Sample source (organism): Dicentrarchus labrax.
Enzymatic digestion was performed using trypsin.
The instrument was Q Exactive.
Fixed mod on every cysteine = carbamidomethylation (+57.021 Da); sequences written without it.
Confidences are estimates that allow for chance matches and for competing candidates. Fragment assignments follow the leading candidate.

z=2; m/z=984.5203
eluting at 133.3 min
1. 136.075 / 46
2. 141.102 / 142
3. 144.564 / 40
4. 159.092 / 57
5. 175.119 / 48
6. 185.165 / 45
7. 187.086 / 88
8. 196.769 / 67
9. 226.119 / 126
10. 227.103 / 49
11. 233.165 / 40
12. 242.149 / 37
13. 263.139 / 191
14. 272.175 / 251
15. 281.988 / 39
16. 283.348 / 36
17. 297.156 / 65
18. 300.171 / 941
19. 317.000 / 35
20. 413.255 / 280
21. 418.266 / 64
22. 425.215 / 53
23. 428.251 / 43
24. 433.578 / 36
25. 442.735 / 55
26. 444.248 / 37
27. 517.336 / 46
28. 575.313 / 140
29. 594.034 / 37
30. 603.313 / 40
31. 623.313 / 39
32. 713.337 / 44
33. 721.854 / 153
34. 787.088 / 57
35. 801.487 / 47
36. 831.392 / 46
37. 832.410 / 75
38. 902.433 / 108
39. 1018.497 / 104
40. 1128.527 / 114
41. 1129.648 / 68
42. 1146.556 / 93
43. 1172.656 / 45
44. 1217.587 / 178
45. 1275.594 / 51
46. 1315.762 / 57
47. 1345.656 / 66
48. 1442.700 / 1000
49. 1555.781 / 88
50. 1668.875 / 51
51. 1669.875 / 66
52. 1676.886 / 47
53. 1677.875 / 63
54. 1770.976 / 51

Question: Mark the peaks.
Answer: 1442.700 -> y12; 300.171 -> b2; 413.255 -> b3; 272.175 -> a2; 1217.587 -> y10; 721.854 -> y12(2+); 575.313 -> y5; 226.119 -> int(PQ); 1128.527 -> y9-H2O; 1018.497 -> y8; 1146.556 -> y9; 1555.781 -> y13; 832.410 -> y7; 1345.656 -> y11; 1669.875 -> y14 M+1; 297.156 -> int(PQA); 159.092 -> imm W; 425.215 -> int(PQAQ); 1668.875 -> y14; 175.119 -> y1; 713.337 -> y12-NH3(2+)

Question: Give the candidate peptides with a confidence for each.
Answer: LWLLPQAQWQEGETLR, confident, 99%

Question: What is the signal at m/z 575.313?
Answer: m/z 575.313 is labelled y5, which refers to the last 5 residues (GETLR), charge 1+.

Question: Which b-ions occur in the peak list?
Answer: b2 and b3.

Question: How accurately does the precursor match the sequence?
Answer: The calculated m/z is 984.5205, so the error is -0.2 ppm.

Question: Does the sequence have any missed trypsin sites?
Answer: Missed sites: 0.